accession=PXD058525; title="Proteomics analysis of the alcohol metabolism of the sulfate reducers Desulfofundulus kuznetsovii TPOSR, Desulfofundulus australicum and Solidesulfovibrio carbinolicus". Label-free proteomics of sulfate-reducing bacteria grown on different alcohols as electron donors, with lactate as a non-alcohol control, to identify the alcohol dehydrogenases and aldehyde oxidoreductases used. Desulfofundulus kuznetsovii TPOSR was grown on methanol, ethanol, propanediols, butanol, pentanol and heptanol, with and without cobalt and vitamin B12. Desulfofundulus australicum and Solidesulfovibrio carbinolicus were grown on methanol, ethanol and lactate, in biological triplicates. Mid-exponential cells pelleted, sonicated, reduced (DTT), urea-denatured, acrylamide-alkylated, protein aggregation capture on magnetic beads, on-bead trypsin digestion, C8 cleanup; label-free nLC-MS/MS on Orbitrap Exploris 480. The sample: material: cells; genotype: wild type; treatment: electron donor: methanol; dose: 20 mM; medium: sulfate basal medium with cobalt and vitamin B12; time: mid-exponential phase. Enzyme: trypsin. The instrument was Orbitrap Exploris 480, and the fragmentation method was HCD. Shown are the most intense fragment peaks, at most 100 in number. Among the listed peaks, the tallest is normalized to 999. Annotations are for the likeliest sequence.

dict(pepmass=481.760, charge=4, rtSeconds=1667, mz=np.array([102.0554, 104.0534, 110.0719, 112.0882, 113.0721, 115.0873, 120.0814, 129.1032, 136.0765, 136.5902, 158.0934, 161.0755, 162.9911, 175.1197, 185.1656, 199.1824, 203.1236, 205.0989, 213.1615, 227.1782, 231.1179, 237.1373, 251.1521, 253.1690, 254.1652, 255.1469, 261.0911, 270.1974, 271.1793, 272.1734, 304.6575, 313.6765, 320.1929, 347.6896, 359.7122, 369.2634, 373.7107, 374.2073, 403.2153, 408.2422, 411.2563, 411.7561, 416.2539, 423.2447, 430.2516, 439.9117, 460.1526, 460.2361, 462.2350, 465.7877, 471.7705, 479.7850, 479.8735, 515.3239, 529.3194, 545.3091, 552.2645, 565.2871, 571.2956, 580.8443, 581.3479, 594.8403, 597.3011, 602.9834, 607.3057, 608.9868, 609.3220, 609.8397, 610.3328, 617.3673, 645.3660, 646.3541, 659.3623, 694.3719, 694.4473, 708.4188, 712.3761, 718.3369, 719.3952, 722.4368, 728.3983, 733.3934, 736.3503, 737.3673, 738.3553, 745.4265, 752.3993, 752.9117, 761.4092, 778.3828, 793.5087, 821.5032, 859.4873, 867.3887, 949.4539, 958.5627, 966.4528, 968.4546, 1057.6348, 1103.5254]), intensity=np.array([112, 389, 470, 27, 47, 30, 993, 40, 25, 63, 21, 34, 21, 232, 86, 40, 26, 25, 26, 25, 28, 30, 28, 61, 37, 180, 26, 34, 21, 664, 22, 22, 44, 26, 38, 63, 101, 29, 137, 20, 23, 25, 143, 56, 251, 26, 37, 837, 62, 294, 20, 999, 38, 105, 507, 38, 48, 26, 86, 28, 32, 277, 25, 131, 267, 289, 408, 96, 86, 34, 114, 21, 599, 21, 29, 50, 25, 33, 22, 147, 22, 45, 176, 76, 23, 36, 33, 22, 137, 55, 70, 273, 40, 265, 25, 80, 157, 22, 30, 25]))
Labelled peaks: y1 175.1197 | y2 272.1734 | y2^2 136.5902 | y3 403.2153 | y4 460.2361 | y5 607.3057 | y6 736.3503 | y7 867.3887 | y8 966.4528 | y9 1103.5254 | y9^2 552.2645 | y14^2 778.3828 | y15^3 571.2956 | y16^3 608.9868 | b2 213.1615 | b3 369.2634 | b7 708.4188 | b8 821.5032 | b8^2 411.2563 | b9 958.5627 | b9^2 479.7850 | b9^3 320.1929 | b10 1057.6348 | b10^2 529.3194 | b11^2 594.8403 | b12^2 659.3623 | b12^3 439.9117 | b14^2 761.4092 | y1-NH3 158.0934 | y2-NH3 255.1469 | y6-H2O 718.3369 | b5-H2O^2 253.1690 | b14-H2O^2 752.3993 | a2 185.1656 | a8 793.5087 | int. VM-CO 203.1236 | int. FG 205.0989 | int. VM 231.1179 | int. HV 237.1373 | int. LH 251.1521 | int. ME 261.0911 | immonium E 102.0554 | immonium M 104.0534 | immonium H 110.0719 | immonium R-NH3 112.0882 | immonium F 120.0814 | y16^3 M+1 609.3220
Sequences that fit:
* VLRPGGQLHVMEFGMPR: 99%
Molecular formula: C85H138N26O21S2